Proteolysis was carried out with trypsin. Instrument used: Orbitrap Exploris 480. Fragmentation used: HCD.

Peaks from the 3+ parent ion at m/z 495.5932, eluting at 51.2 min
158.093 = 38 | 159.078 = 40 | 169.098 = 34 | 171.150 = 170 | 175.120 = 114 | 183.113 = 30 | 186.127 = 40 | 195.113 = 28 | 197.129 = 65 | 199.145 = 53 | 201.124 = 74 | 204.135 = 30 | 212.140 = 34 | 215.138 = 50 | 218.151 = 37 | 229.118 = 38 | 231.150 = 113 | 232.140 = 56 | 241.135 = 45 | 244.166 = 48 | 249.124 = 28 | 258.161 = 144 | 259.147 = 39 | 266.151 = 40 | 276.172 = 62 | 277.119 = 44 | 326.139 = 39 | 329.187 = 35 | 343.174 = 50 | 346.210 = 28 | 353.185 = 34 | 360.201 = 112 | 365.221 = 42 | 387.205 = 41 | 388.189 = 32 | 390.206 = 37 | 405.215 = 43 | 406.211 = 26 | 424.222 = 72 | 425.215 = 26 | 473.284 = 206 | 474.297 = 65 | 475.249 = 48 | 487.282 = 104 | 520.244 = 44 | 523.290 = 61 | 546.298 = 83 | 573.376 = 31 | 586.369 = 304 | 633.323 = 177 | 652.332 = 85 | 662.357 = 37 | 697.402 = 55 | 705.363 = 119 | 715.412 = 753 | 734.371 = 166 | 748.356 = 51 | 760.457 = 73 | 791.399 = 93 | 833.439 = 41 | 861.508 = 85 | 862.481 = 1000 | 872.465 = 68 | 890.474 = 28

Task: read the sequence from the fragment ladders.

The precursor ion (m/z 495.5932, charge 3+) has a neutral mass of 1483.758 Da.

y series (read from the C-terminus; start 19.018, water plus a proton):
y2 218.151: +199.133 = a gap consistent with A + K
y3 346.210: +128.059 = Q
y4 475.249: +129.039 = E
y6 633.323: +158.074 = a gap consistent with A + S, or G + T
y7 734.371: +101.048 = T
y8 833.439: +99.068 = V
Spacing between the final y ion and MH+: 651.33 = a gap (residues unknown)

Starting from a proton (1.007), the b series reads from the N-terminus:
b2 159.078: +158.071 = a gap consistent with A + S, or G + T
b4 353.185: +194.107 = a mass that would fit P + P
b5 424.222: +71.037 = A
b6 523.290: +99.068 = V
b7 652.332: +129.042 = E

Partial sequence: [158.071][194.107]AVEVT[158.074]EQ[199.133].

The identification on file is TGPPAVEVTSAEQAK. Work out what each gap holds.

- TG: calculated 158.069, observed 158.071
- PP: calculated 194.106, observed 194.107
- SA: calculated 158.069, observed 158.074
- AK: calculated 199.132, observed 199.133
Total: 1483.752 Da calculated, 1483.758 Da from the precursor.

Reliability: 99%
Peak annotations: 633.323 (y6), 734.371 (y7), 652.332 (b7), 201.124 (y2-NH3), 424.222 (b5), 523.290 (b6), 475.249 (y4), 833.439 (y8), 159.078 (b2), 218.151 (y2), 329.187 (y3-NH3), 353.185 (b4), 346.210 (y3), 406.211 (b5-H2O)
Further peaks fit a co-eluting peptide: KFELIQGR, 2+, precursor 495.79. Ions: 175.120 (y1), 232.140 (y2), 276.172 (b2), 360.201 (y3), 405.215 (b3), 473.284 (y4), 586.369 (y5), 715.412 (y6), 862.481 (y7)